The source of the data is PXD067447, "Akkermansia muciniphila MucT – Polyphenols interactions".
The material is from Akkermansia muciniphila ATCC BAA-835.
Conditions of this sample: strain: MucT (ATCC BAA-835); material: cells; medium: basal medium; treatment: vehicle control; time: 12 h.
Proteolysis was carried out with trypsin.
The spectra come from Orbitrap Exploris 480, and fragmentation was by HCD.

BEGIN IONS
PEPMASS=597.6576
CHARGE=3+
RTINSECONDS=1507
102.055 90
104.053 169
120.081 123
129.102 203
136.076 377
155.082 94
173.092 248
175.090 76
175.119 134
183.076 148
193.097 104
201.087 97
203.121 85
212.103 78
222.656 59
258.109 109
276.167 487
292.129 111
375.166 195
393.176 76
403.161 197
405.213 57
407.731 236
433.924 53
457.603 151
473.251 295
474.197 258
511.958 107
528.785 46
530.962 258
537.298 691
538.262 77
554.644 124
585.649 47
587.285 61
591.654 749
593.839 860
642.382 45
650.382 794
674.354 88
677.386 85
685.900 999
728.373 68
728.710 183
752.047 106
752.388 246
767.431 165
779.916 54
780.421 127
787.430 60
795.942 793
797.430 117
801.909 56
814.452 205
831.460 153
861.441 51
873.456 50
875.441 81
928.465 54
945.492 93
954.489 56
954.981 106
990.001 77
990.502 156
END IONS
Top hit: EAGYALIKMPSGEIRR
Confidence in the match: very high
Mods: none
Formula: C78H131N23O23S
Monoisotopic mass: 1789.9509 Da
Mass error: +0.0 ppm
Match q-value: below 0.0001
Protein match: Large ribosomal subunit protein uL2 (rplB, B2UMT7)
Position in protein: 168-183
Organism: Akkermansia muciniphila
Neutral mass: 1789.951 Da
Order taken from the database: P10-E13, I14-R15
Identified fragments: [(175.12, "y1"), (222.66, "y3++"), (814.45, "y7"), (407.73, "y7++"), (945.49, "y8"), (473.25, "y8++"), (537.30, "y9++"), (593.84, "y10++"), (650.38, "y11++"), (685.90, "y12++"), (767.43, "y13++"), (511.96, "y13+++"), (795.94, "y14++"), (530.96, "y14+++"), (831.46, "y15++"), (554.64, "y15+++"), (201.09, "b2"), (258.11, "b3"), (797.43, "y7-NH3"), (928.47, "y8-NH3"), (677.39, "y12-NH3++"), (787.43, "y14-NH3++"), (183.08, "b2-H2O"), (403.16, "b4-H2O"), (474.20, "b5-H2O"), (587.29, "b6-H2O"), (528.79, "b10-H2O++"), (102.06, "a1"), (173.09, "a2"), (591.65, "p-H2O+++"), (292.13, "int AGY"), (405.21, "int GYAL"), (104.05, "M immonium"), (136.08, "Y immonium")]